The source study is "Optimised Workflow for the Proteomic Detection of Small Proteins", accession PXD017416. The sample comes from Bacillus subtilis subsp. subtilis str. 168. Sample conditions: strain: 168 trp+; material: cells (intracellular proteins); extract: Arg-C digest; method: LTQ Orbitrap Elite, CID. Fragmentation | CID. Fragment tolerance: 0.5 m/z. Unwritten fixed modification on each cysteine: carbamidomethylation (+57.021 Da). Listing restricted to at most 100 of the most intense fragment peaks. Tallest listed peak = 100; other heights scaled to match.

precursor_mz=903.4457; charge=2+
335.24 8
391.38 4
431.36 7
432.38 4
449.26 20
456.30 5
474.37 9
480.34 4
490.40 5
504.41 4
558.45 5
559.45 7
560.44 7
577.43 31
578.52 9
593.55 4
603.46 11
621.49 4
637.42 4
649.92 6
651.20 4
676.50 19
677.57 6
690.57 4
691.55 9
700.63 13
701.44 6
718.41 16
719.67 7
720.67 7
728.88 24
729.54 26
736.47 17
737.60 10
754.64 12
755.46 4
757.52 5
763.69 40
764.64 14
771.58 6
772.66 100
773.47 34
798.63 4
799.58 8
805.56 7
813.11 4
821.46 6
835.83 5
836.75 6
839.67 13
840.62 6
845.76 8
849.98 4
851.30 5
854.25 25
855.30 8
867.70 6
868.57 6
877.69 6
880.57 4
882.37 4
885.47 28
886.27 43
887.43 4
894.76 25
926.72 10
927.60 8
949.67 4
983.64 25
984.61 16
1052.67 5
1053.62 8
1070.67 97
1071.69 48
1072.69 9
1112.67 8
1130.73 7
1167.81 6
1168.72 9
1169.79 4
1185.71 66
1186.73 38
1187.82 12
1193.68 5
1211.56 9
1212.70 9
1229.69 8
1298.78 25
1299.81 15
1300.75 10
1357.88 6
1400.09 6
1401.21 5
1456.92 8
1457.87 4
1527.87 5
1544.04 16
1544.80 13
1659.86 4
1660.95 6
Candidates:
1. VYSGTLDSGSYVKNSTK [0.99]
PTMs: none | Molecular formula: C78H124N20O29 | Monoisotopic mass: 1804.8843 Da | Precursor mass error: -4.1 ppm | Matched intensity: 68% | Bonds covered: 15 of 16 | From protein: Elongation factor G (fusA, P80868) | Precursor neutral mass: 1804.877 Da | Order not shown by the fragments: S15-T16
Fragment matches:
  335.24 y3
  449.26 y4
  577.43 y5
  676.50 y6
  839.67 y7
  926.72 y8
  983.64 y9
  1070.67 y10
  1185.71 y11
  1298.78 y12
  649.92 y12^2
  700.63 y13^2
  1456.92 y14
  728.88 y14^2
  1544.04 y15
  772.66 y15^2
  854.25 y16^2
  621.49 b6
  736.47 b7
  880.57 b9
  1130.73 b11
  1229.69 b12
  1357.88 b13
  1659.86 b16
  431.36 y4-18
  559.45 y5-18
  560.44 y5-17
  1052.67 y10-18
  1053.62 y10-17
  1168.72 y11-17
  691.55 y13-18^2
  763.69 y15-18^2
  490.40 b5-18
  603.46 b6-18
  718.41 b7-18
  805.56 b8-18
  949.67 b10-18
  1112.67 b11-18
  480.34 a5
  894.76 precursor-18^2
  578.52 y5 13C
  677.57 y6 13C
  737.60 b7 13C
  840.62 y7 13C
  927.60 y8 13C
  984.61 y9 13C
  1071.69 y10 13C
  1169.79 y11-17 13C
  1186.73 y11 13C
  1299.81 y12 13C
  1457.87 y14 13C